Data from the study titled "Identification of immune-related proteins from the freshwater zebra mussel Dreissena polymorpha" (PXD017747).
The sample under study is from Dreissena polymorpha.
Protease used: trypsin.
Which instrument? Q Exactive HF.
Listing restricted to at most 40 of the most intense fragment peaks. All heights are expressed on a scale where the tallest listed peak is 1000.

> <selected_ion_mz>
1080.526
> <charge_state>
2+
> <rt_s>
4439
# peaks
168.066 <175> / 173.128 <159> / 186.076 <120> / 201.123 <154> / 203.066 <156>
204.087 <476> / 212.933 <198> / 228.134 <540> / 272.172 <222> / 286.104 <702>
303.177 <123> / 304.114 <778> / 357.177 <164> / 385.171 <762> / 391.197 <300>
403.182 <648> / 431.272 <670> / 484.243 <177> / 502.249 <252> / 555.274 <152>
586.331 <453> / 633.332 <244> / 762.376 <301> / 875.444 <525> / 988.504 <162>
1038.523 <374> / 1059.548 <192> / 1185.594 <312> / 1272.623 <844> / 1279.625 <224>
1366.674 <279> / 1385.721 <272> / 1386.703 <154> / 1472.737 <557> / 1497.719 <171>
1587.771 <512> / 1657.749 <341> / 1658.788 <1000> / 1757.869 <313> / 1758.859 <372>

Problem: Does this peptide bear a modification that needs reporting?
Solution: No reportable modification.

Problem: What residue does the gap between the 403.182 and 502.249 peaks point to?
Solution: The spacing of 99.067 matches valine (V), whose residue mass is 99.068.

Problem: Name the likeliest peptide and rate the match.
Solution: SDTVVADSLSFYIESDQRK [almost certain, 99%]

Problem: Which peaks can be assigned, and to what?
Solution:
1658.79 → y14
1272.62 → y10
304.11 → b3
385.17 → b4-H2O
286.10 → b3-H2O
431.27 → y3
403.18 → b4
1472.74 → y12
1587.77 → y13
1038.52 → y8
1758.86 → y15 M+1
1757.87 → y15
1185.59 → y9
762.38 → y6
502.25 → b5
633.33 → y5
484.24 → b5-H2O
173.13 → int TV-CO
203.07 → b2
201.12 → int TV
555.27 → b6-H2O

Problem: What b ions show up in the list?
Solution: b2, b3, b4 and b5.

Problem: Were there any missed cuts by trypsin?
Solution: Uncut after R18; total 1.

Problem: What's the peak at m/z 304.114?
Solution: The ion b3 gives the peak at m/z 304.114; it corresponds to the first 3 residues (SDT), charge 1+.

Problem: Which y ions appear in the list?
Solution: y3, y5, y6, y8, y9, y10, y12, y13, y14 and y15.